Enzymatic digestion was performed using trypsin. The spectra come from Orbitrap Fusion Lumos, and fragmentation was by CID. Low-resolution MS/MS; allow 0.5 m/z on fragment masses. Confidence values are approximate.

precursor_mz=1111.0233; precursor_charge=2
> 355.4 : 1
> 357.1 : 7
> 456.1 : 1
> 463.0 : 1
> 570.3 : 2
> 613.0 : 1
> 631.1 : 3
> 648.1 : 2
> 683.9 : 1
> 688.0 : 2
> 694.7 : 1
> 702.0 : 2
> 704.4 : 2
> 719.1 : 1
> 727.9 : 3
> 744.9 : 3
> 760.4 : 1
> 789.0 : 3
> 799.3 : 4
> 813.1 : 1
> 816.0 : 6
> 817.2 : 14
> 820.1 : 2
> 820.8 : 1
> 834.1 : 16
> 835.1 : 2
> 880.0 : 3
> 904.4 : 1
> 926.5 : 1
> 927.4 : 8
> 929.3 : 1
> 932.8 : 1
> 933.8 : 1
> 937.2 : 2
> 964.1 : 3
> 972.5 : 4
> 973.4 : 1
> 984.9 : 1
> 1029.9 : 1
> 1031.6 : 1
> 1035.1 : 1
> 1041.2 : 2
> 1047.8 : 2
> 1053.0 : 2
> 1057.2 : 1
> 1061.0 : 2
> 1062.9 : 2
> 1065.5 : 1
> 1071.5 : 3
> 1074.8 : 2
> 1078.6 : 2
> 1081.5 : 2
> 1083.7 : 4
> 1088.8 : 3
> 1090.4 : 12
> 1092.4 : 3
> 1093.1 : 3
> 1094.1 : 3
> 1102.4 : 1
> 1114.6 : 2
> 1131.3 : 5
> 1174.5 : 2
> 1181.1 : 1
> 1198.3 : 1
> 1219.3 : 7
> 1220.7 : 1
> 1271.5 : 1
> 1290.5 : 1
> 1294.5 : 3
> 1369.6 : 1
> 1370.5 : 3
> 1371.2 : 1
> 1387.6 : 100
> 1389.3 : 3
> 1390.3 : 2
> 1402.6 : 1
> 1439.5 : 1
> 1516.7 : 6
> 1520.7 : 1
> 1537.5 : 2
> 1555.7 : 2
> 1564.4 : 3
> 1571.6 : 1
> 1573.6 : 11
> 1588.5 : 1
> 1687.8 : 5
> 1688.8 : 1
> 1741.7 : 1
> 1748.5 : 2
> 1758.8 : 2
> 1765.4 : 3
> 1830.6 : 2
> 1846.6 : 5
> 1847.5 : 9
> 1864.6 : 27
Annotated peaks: {"357.1": "y3 +PLK", "570.3": "y5 +NV", "927.4": "y8 +NEN", "1090.4": "y9 +Y", "1387.6": "y12 +PAE", "1516.7": "y13 +E", "1573.6": "y14 +G", "1687.8": "y15 +N", "880.0": "y16++ +A", "834.1": "b8", "1131.3": "b11 +PAE", "1294.5": "b12 +Y", "1537.5": "b14 +NE", "1864.6": "b17 +NNV", "1370.5": "y12-NH3", "631.1": "b6-NH3", "816.0": "b8-H2O", "817.2": "b8-NH3", "1846.6": "b17-H2O", "1847.5": "b17-NH3", "835.1": "b8 isotope", "1688.8": "y15 isotope"}
Ranking:
  IYADANGEPAEYNENNVPLK (confidence 99%)
Modified residues: none
Formula: C97H145N25O35
Theoretical neutral mass: 2220.0335 Da
Precursor mass error: -0.7 ppm
Stretches of unproven order: I1-D4, P9-E11, N13-E14, N16-V17, P18-K20